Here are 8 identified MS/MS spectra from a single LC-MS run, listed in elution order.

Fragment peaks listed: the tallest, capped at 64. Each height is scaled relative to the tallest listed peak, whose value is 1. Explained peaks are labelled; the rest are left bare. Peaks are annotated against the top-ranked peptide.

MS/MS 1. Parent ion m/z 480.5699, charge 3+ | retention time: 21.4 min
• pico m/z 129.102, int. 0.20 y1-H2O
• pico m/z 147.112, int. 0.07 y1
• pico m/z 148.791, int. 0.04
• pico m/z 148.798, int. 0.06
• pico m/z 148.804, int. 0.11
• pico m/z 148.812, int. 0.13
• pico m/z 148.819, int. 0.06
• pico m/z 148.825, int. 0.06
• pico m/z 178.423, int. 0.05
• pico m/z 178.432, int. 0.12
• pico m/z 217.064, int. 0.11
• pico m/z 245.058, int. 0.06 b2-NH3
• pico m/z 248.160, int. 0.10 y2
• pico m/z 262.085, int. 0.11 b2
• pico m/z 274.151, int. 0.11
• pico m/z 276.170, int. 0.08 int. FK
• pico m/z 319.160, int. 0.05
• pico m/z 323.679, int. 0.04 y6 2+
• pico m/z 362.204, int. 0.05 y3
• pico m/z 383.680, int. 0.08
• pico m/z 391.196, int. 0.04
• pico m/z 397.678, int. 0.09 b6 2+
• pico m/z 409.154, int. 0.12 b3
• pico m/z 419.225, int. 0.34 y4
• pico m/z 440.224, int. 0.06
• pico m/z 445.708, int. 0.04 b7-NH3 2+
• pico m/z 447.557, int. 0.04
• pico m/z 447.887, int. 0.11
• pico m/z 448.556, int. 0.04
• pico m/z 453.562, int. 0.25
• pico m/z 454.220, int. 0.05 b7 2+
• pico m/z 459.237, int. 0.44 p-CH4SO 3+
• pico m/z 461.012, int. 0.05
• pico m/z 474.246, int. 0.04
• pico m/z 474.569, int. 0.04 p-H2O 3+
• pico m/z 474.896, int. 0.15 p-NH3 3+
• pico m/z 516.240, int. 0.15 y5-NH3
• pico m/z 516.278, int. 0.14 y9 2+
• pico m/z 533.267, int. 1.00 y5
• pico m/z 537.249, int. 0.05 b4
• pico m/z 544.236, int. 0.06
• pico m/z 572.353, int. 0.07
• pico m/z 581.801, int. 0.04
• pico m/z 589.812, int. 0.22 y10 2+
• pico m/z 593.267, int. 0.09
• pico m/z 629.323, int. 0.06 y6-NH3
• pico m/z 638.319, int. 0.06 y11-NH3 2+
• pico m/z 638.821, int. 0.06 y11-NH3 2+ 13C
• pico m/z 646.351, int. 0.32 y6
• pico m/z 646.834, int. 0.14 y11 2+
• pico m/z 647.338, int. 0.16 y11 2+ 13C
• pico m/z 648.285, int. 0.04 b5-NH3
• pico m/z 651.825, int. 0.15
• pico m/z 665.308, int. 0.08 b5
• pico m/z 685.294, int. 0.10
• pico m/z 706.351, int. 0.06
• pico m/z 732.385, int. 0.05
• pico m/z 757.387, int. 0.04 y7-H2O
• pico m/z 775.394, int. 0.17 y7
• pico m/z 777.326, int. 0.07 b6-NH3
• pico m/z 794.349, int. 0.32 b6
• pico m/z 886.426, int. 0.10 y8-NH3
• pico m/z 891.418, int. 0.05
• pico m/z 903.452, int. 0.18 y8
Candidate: M[Oxidation]NFKQELNGNTK, 99%
Protein: Apolipoprotein B-100 (APOB, P04114)
Residues whose order the peaks leave open: none

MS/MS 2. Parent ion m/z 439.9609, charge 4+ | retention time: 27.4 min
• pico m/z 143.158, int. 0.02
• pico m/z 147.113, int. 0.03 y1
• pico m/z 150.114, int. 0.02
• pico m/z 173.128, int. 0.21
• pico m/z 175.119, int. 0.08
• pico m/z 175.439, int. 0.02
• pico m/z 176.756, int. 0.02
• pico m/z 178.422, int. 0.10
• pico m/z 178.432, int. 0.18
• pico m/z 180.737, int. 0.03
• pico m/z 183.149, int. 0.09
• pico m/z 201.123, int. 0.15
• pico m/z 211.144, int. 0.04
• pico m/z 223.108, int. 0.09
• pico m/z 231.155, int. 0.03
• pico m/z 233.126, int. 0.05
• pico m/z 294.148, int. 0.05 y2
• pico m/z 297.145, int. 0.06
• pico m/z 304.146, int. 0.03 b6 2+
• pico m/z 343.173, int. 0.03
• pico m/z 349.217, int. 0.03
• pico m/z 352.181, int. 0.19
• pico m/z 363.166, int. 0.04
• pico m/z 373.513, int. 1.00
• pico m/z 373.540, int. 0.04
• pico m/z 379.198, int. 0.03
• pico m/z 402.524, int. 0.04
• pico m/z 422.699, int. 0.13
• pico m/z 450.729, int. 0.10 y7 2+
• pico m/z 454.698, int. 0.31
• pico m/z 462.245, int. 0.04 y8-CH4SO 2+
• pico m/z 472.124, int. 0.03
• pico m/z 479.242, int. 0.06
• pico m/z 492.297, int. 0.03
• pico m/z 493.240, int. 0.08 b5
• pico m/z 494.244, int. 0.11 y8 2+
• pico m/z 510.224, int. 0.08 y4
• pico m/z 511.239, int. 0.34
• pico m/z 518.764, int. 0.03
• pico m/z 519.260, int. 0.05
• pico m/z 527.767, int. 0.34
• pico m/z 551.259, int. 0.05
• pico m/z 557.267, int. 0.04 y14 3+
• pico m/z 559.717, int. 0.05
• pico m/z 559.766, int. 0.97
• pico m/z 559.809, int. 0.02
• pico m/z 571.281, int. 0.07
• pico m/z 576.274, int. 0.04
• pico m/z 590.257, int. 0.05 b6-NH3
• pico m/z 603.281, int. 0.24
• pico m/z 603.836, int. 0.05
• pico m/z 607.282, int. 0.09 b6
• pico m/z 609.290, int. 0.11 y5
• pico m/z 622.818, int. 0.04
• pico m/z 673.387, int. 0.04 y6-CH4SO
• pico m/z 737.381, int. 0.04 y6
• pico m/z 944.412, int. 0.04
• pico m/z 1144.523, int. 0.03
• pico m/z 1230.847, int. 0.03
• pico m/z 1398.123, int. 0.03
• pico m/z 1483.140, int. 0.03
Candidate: SGKGYNYSYKVSEM[Oxidation]K, 90%
Protein: Ficolin-2 (FCN2, Q15485)
Residues whose order the peaks leave open: G2-Y5, S12-E13

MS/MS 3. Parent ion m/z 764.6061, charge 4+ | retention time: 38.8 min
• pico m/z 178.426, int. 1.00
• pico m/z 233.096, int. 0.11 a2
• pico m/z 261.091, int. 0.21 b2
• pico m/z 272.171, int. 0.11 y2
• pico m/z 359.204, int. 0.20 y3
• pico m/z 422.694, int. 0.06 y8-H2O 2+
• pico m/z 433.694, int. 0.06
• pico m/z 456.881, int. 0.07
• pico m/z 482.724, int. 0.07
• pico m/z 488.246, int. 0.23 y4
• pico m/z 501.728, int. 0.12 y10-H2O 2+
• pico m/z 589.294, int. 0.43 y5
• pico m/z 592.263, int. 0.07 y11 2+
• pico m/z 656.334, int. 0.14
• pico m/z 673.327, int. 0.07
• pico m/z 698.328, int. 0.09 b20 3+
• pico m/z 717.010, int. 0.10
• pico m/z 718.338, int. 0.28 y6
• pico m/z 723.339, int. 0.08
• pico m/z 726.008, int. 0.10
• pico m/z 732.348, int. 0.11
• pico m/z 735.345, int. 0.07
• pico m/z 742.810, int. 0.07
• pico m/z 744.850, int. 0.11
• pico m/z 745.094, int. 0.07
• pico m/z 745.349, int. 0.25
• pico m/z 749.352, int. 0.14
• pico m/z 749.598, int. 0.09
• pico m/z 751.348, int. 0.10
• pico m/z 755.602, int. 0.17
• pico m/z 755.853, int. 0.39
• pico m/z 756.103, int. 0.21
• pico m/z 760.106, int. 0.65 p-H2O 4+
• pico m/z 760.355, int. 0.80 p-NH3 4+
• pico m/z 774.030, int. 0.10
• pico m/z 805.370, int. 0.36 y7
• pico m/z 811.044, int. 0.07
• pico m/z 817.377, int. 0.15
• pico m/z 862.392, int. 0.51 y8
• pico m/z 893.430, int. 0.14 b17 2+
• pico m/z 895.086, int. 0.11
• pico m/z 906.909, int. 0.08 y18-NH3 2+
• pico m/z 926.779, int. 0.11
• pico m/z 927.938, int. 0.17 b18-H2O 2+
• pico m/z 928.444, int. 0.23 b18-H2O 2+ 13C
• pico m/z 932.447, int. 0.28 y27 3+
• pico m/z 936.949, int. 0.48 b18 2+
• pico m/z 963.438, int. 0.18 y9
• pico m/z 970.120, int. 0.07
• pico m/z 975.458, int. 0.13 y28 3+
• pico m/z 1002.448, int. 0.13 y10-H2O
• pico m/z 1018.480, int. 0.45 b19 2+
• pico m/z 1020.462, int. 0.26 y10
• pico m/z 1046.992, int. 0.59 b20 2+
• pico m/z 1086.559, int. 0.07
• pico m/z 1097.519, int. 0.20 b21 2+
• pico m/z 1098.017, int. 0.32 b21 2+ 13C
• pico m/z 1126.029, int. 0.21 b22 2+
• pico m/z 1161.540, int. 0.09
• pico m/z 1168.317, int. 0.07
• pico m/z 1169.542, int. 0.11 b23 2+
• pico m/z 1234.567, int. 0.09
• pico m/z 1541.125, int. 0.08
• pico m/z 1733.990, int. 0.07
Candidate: MELERPGGNEITRGGSTSYGTGSETESPR, 90%
Protein: Fibrinogen alpha chain (FGA, P02671)
Residues whose order the peaks leave open: L3-T17, P28-R29

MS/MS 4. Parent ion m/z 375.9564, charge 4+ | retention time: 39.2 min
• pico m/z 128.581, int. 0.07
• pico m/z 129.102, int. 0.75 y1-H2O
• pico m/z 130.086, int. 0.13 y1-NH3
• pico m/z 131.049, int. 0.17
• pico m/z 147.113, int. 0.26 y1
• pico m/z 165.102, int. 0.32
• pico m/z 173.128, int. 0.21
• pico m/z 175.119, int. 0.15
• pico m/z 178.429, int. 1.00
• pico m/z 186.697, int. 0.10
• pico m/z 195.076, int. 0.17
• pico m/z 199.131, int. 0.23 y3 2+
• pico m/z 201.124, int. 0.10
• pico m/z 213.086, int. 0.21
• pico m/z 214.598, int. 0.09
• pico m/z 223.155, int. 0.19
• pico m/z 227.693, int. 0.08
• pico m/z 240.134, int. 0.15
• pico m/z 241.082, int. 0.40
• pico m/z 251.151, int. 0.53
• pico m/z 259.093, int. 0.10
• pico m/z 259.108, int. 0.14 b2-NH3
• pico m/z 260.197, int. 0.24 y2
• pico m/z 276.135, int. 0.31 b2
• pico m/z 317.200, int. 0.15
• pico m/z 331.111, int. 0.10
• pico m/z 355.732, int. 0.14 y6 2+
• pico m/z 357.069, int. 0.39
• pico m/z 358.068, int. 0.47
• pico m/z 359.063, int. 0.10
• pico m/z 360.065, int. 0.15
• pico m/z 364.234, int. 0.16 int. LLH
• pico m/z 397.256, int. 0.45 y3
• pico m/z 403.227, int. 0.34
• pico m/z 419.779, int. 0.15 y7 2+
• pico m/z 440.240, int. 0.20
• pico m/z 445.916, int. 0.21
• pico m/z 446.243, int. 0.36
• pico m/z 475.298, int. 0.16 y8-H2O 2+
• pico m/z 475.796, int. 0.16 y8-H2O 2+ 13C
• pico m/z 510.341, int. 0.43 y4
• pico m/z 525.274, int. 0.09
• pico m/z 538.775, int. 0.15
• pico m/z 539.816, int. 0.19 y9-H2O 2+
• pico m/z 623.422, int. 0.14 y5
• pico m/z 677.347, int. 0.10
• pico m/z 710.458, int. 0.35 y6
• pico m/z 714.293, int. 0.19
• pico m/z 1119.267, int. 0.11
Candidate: FQEEEKSLLHLK, 99%
Protein: Serum paraoxonase/arylesterase 1 (PON1, P27169)
Residues whose order the peaks leave open: F1-Q2

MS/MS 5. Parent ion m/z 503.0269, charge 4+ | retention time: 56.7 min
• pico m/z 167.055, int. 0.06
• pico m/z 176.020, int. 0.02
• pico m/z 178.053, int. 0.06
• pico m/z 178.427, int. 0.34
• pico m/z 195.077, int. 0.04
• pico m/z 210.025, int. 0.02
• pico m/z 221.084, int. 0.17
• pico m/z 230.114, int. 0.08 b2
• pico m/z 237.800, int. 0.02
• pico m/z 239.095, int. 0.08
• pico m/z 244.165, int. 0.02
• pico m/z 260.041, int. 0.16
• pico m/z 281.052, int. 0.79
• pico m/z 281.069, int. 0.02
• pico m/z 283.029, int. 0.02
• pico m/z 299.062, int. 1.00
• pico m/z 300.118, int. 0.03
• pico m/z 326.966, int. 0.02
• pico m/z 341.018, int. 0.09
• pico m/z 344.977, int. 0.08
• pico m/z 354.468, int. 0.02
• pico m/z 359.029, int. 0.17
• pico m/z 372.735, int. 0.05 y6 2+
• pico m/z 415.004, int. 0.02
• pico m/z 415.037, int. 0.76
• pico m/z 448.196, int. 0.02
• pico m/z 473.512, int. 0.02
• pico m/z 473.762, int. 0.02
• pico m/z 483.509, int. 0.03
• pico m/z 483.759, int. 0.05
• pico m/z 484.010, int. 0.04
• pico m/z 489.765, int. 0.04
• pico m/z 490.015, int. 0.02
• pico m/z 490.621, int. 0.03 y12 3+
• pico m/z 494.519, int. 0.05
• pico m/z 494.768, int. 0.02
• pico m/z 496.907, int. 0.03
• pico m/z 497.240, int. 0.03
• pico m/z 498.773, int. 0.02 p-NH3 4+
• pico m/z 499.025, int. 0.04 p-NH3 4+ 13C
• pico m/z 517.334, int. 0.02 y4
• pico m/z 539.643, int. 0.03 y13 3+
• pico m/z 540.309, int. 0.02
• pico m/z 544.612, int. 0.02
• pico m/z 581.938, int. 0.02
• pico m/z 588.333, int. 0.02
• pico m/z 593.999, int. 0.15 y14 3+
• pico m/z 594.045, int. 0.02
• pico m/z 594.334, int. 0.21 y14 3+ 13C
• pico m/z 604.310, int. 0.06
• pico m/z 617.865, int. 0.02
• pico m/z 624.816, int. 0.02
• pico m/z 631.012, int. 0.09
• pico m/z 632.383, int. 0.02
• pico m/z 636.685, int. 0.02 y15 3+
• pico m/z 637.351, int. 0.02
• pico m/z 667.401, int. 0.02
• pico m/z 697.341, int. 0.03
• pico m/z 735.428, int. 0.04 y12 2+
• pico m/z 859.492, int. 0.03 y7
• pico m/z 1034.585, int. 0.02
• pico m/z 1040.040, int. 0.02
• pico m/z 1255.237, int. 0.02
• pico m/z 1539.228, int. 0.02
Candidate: TQYFHVKVFDINLKEK, 90%
Protein: Myeloid cell nuclear differentiation antigen (MNDA, P41218)
Residues whose order the peaks leave open: H5-F9, I11-N12, L13-K16

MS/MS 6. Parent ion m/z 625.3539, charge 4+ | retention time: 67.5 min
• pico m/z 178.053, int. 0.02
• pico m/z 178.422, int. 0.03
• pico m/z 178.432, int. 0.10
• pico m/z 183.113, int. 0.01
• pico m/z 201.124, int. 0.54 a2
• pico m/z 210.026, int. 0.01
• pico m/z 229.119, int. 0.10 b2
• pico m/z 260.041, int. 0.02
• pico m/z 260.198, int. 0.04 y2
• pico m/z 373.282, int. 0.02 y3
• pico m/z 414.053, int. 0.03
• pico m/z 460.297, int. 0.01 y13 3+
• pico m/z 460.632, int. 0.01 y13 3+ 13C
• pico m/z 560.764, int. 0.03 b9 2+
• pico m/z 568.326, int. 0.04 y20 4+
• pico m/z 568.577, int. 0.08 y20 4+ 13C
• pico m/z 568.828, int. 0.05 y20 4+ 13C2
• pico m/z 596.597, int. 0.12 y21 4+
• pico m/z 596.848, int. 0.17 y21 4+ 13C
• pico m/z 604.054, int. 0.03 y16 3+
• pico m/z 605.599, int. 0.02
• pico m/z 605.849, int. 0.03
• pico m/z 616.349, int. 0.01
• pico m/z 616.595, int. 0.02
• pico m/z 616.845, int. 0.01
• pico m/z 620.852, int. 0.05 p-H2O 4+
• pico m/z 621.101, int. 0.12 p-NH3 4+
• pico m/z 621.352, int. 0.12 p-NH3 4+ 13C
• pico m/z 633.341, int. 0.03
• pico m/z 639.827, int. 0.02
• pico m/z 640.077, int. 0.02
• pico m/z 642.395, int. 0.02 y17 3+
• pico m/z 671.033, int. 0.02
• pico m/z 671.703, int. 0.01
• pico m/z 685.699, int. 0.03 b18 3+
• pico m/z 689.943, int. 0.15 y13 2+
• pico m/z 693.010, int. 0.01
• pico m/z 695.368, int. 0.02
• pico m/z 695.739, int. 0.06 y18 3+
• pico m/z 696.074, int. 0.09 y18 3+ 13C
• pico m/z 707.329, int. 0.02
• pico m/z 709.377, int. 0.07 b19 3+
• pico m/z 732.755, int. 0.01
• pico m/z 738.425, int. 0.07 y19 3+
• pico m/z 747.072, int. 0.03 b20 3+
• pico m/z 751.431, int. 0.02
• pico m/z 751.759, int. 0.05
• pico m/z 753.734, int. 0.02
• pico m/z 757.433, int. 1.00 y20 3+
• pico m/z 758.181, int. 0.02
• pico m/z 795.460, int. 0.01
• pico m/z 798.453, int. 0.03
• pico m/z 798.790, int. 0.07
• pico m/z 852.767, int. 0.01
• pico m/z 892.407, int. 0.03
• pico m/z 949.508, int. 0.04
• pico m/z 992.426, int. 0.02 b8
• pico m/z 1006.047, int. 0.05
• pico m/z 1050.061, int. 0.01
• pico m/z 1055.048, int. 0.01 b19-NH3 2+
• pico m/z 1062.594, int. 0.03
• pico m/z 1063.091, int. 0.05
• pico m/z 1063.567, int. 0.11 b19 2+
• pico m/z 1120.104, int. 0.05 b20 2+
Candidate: DLGQC[Carbamidomethyl]DRFKPIRTGISPLALIK, 90%
Protein: Apolipoprotein B-100 (APOB, P04114)
Residues whose order the peaks leave open: R7-F8, P10-L18, I21-K22

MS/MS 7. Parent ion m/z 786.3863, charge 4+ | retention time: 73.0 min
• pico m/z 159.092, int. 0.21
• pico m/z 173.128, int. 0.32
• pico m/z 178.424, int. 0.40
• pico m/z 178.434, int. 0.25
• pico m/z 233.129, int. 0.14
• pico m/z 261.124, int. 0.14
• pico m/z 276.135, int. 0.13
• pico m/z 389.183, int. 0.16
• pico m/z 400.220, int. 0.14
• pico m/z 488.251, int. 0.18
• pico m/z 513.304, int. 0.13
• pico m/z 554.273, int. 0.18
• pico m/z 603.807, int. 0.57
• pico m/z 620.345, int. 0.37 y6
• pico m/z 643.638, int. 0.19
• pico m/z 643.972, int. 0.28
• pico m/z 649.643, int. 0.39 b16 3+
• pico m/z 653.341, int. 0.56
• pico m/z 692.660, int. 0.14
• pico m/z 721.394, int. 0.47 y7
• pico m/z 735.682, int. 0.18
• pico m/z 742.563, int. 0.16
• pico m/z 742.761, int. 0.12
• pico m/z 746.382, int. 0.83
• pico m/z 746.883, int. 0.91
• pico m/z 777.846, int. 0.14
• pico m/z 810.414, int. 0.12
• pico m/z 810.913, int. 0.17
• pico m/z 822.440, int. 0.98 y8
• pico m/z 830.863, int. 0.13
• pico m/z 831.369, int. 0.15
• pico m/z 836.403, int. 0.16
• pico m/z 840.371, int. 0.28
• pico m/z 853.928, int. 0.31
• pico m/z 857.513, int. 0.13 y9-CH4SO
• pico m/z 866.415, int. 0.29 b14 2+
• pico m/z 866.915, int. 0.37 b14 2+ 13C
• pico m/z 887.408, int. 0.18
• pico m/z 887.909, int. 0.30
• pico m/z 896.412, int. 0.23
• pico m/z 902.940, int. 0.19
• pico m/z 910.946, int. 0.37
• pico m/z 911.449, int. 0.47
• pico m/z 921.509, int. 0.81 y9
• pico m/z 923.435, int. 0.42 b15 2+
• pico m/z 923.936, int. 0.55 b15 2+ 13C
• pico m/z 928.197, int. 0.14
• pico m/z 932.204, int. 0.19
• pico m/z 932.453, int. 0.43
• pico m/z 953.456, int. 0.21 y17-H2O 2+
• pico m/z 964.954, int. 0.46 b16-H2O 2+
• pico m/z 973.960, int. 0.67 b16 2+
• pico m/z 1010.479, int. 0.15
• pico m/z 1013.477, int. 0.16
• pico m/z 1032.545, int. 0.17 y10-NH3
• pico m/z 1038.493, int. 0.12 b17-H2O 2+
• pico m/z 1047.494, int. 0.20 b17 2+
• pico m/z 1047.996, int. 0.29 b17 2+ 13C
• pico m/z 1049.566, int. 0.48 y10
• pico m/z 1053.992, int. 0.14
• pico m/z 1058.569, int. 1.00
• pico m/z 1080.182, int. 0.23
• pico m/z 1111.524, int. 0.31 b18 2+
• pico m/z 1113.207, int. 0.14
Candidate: ERAQKVVTFC[Carbamidomethyl]DYAYNTFQVTTGGM[Oxidation]VLK, 90%
Protein: Complement C1q subcomponent subunit B (C1QB, P02746)
Residues whose order the peaks leave open: E1-Y14, G22-K27

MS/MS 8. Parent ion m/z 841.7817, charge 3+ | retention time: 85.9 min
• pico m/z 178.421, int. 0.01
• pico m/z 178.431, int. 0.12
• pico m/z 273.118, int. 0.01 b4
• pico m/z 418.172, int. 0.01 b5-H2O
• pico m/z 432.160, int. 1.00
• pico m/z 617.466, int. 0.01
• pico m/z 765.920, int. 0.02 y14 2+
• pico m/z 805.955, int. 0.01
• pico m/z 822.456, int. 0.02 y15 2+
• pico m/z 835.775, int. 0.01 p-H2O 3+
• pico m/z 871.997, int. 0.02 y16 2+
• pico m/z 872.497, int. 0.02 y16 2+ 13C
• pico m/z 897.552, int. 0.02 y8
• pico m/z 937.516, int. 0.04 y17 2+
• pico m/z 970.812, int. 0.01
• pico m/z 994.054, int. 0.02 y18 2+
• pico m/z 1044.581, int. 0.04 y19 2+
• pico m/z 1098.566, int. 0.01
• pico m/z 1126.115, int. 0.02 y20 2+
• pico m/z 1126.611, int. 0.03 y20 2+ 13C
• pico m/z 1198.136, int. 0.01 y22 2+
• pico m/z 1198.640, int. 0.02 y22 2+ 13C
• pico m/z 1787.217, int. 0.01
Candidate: GAGSYTIMVLFADQATPTSPIRVK, 90%
Protein: Filamin-A (FLNA, P21333)
Residues whose order the peaks leave open: G1-A2, G3-S4, F11-T16, P17-K24

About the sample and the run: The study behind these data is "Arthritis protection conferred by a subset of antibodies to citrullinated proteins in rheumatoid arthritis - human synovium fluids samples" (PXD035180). Sample species: Homo sapiens. Conditions of this sample: material: synovial fluid, immunoprecipitated; clinical group: rheumatoid arthritis. Proteins were subjected to digestion with trypsin. Instrument and fragmentation method: Orbitrap Fusion Lumos, HCD.